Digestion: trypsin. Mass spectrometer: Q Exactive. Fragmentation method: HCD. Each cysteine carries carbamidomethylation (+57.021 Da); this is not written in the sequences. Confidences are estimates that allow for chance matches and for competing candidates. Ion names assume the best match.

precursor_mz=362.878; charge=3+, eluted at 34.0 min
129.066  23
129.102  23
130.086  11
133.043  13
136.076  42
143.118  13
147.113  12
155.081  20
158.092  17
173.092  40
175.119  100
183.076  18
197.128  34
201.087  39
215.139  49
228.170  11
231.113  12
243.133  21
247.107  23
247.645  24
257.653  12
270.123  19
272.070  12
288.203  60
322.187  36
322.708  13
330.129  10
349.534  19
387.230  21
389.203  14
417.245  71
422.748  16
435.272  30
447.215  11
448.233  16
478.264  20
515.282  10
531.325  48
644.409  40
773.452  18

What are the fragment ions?
175.119 y1 | 644.409 y5 | 322.708 y5++ | 773.452 y6 | 387.230 y6++ | 422.748 y7++ | 243.133 b2 | 158.092 y1-NH3 | 478.264 y8-H2O++ | 215.139 a2 | 330.129 int(EAE)

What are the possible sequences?
LEAEVELKR
Match confidence: high
Not ruled out: none found

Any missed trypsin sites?
After K8; 1 in total.